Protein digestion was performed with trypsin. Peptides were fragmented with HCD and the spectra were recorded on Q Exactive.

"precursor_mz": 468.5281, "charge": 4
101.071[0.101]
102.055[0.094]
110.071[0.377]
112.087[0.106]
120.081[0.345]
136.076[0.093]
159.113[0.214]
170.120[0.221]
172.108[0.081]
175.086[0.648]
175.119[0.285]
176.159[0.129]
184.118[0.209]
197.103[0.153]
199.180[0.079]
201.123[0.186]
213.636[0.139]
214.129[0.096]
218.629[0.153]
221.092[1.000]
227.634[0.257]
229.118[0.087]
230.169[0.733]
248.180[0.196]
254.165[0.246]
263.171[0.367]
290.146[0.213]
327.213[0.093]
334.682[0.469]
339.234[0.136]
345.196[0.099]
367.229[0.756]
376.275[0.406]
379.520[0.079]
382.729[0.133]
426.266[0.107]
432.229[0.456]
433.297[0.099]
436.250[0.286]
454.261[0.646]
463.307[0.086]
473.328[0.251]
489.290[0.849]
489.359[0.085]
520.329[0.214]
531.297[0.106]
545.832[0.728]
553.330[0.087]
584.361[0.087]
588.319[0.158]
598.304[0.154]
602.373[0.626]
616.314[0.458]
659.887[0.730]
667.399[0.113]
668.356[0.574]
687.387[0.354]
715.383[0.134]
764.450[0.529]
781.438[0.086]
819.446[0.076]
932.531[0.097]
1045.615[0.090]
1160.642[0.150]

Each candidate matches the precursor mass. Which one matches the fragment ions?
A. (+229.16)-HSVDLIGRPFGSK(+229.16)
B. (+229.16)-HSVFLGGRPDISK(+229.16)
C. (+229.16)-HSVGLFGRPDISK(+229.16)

Pick A, (+229.16)-HSVDLIGRPFGSK(+229.16). b and y ions matched: 18 for A, 8 for B and 8 for C.

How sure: 99%
Marked peaks:
376.28 y1
463.31 y2
520.33 y3
667.40 y4
764.45 y5
382.73 y5^2
489.29 y7^2
545.83 y8^2
602.37 y9^2
659.89 y10^2
367.23 b1
184.12 b1^2
454.26 b2
227.63 b2^2
553.33 b3
668.36 b4
334.68 b4^2
781.44 b5
436.25 b2-18
218.63 b2-18^2
339.23 a1
426.27 a2
201.12 int(DL-28)
214.13 int(GR)
229.12 int(DL)
327.21 int(IGR)
110.07 imm H
112.09 imm R-17
120.08 imm F
230.17 tag ion